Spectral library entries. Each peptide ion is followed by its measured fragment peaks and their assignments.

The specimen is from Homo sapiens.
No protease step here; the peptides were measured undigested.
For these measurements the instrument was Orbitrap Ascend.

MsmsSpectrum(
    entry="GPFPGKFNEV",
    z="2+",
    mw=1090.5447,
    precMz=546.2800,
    mz=[118.086, 120.081, 127.087, 129.102, 136.076, 155.082, 183.113, 186.124, 203.103, 217.133, 227.103, 229.119, 233.166, 274.155, 283.176, 302.151, 358.196, 412.235, 430.245, 487.744, 489.757, 527.261, 544.289, 587.335, 636.333, 645.334, 656.302, 673.331, 693.359, 706.389, 716.375, 734.382, 772.401, 773.385, 787.457, 790.410, 812.358, 820.400, 830.459, 860.469, 889.524, 900.541, 920.454, 937.480, 957.447, 974.474, 1020.659, 1090.474, 1091.604],
    intensity=[2, 15, 26, 2, 3, 13, 1, 1, 1, 2, 1, 3, 3, 4, 5, 11, 2, 2, 5, 1, 1, 1, 2, 1, 2, 1, 3, 11, 5, 2, 1, 5, 4, 7, 2, 100, 3, 2, 3, 2, 1, 1, 2, 18, 1, 5, 1, 2, 10],
    assignment=["y1", "imm F", "a2", "", "", "b2", "", "internal-GK", "", "", "", "y2-H2O", "", "a3", "internal-PGK", "b3", "", "", "internal-FPGK", "b9++", "", "", "internal-PGKFN", "", "y5", "", "", "internal-PGKFNE", "y6", "", "", "", "y7-H2O", "y7-NH3", "", "y7", "", "", "", "", "", "", "y8-NH3", "y8", "b9-NH3", "b9", "", "", ""]
)
Match confidence: high, 99%

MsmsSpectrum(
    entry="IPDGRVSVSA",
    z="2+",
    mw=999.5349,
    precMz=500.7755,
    mz=[177.087, 183.149, 306.659, 425.166, 612.312, 675.379, 683.322, 683.386, 693.372, 711.379, 770.416, 780.401, 790.406, 796.467, 798.409, 816.422, 824.464, 869.449, 887.459, 911.492, 1000.541],
    intensity=[6, 1, 1, 1, 2, 8, 1, 4, 1, 11, 1, 3, 18, 2, 10, 2, 6, 4, 100, 2, 15],
    assignment=["y2", "a2", "", "", "internal-PDGRVS", "y7", "", "", "", "", "", "", "y8", "a8", "", "", "b8", "y9-H2O", "y9", "b9", "precursor"]
)
Match confidence: high, 99%

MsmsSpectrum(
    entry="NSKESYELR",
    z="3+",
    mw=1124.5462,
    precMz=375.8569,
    mz=[110.072, 116.071, 119.049, 120.081, 129.102, 130.050, 136.076, 156.113, 158.093, 171.077, 175.119, 181.098, 183.113, 196.108, 197.129, 199.072, 201.073, 204.008, 205.098, 215.140, 223.108, 226.119, 245.100, 248.035, 250.119, 251.103, 254.114, 268.130, 270.109, 271.177, 278.114, 283.175, 286.152, 288.203, 289.126, 296.125, 313.151, 318.562, 323.646, 332.651, 337.150, 358.069, 360.068, 365.147, 382.209, 383.157, 399.235, 407.156, 417.246, 424.184, 425.167, 431.262, 442.193, 452.179, 462.745, 469.200, 470.189, 494.189, 528.242, 546.255, 580.308, 667.341, 778.373, 796.385],
    intensity=[5, 5, 7, 9, 35, 3, 91, 4, 12, 3, 46, 3, 5, 5, 5, 6, 5, 3, 6, 5, 6, 8, 5, 8, 5, 5, 3, 8, 5, 7, 7, 6, 3, 94, 4, 6, 6, 4, 4, 4, 6, 14, 6, 4, 5, 4, 49, 4, 100, 4, 7, 6, 6, 4, 5, 4, 6, 5, 9, 6, 17, 38, 14, 57],
    assignment=["", "", "", "", "", "", "imm Y", "", "y1-NH3", "", "y1", "", "", "", "", "", "", "", "", "", "internal-SY-CO", "", "", "", "", "internal-SY", "", "", "", "y2-NH3", "", "", "", "y2", "", "", "b3-NH3", "", "", "", "", "", "", "", "", "", "y3-H2O", "", "y3", "", "", "", "b4-NH3", "", "y7++", "", "", "", "b5-H2O", "b5", "y4", "y5", "y6-H2O", "y6"]
)
Match confidence: high, 99%

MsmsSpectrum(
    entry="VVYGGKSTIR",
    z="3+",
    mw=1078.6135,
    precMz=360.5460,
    mz=[110.071, 120.081, 129.102, 133.086, 136.076, 166.087, 171.149, 173.092, 175.097, 175.119, 186.124, 188.071, 189.088, 201.088, 213.123, 219.124, 231.113, 239.150, 240.134, 241.118, 258.144, 261.133, 263.804, 274.120, 277.117, 283.176, 309.158, 312.177, 323.174, 325.988, 329.182, 340.672, 342.019, 343.016, 358.191, 371.196, 379.710, 380.195, 383.216, 389.253, 393.710, 430.240, 434.256, 444.233, 458.233, 476.284, 496.299, 587.279, 605.308, 623.311, 630.321, 640.307, 658.316, 661.405, 680.173, 718.421, 741.356, 759.363, 768.401, 769.352, 787.361, 830.447, 881.483, 922.644],
    intensity=[13, 100, 67, 7, 29, 20, 9, 5, 5, 22, 5, 5, 6, 5, 6, 5, 5, 7, 11, 5, 4, 6, 4, 5, 5, 21, 9, 4, 11, 4, 6, 6, 33, 16, 10, 4, 7, 4, 7, 6, 6, 9, 6, 6, 18, 23, 8, 12, 9, 4, 20, 4, 28, 6, 4, 32, 8, 19, 8, 6, 29, 9, 27, 5],
    assignment=["", "", "", "", "imm Y", "", "a2", "", "", "y1", "y3-H2O++", "", "", "", "", "", "", "", "", "", "", "", "", "", "", "", "", "", "", "", "", "", "", "", "", "", "", "", "", "y3", "", "", "", "", "", "y4", "", "", "", "", "", "", "", "y6", "", "y7", "", "", "", "", "", "", "y8", ""]
)
Match confidence: high, 99%